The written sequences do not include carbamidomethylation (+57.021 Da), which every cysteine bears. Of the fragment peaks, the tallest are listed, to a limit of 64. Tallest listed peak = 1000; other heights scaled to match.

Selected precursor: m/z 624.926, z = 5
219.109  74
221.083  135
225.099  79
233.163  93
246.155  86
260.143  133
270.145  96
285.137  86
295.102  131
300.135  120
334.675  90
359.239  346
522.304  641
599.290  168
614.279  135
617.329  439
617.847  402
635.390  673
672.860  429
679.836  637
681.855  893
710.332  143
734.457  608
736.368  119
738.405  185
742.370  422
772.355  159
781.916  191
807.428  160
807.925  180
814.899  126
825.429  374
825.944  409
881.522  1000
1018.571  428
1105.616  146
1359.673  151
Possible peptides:
1. MKEDLKPMAWGALSSLEGASHFVIYLAR [weak, 60%]
2. MKEDLKPMAWGAISSLEGASHFVIYLAR [very weak, 35%]
The I/L forms fit the peaks equally well.
Observed mass: 3119.594 Da
Peak annotations (top candidate): 246.155 [y2], 359.239 [y3], 522.304 [y4], 635.390 [y5], 734.457 [y6], 881.522 [y7], 1018.571 [y8], 1105.616 [y9], 617.329 [y11^2], 681.855 [y12^2], 738.405 [y13^2], 781.916 [y14^2], 825.429 [y15^2], 260.143 [b2], 679.836 [b12^2], 736.368 [b13^2], 672.860 [y12-18^2], 599.290 [b5-18], 814.899 [b15-17^2], 225.099 [int. SH], 300.135 [int. PMA]

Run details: Experimental condition: organism: Helicobacter pylori. Proteins were subjected to digestion with trypsin.